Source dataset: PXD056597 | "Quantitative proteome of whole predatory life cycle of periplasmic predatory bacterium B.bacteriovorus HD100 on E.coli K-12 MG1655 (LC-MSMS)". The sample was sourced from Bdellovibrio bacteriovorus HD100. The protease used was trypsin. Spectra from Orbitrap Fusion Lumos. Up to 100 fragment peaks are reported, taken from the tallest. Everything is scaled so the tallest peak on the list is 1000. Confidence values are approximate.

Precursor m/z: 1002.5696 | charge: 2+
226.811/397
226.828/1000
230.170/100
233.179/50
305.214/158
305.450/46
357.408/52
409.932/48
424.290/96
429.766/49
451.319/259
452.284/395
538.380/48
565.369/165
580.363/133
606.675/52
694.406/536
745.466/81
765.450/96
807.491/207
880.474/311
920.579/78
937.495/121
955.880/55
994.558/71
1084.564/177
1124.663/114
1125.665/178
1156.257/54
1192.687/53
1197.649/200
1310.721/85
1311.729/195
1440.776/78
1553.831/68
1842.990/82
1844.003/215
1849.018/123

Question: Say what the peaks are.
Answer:
451.32  y1 +K[TMTpro]
580.36  y2 +E
807.49  y4 +IN
920.58  y5 +L
1124.66  y7 +GF
452.28  b1 +[TMTpro]-F
565.37  b2 +I
694.41  b3 +E
765.45  b4 +A
880.47  b5 +D
937.50  b6 +G
1084.56  b7 +F
1197.65  b8 +L
1310.72  b9 +I
1553.83  b11 +NE
424.29  a1
305.21  whole tag

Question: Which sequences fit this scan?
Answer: [TMTpro]-FIEADGFLINEK[TMTpro] - 99%

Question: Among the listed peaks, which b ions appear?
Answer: b1, b2, b3, b4, b5, b6, b7, b8, b9 and b11.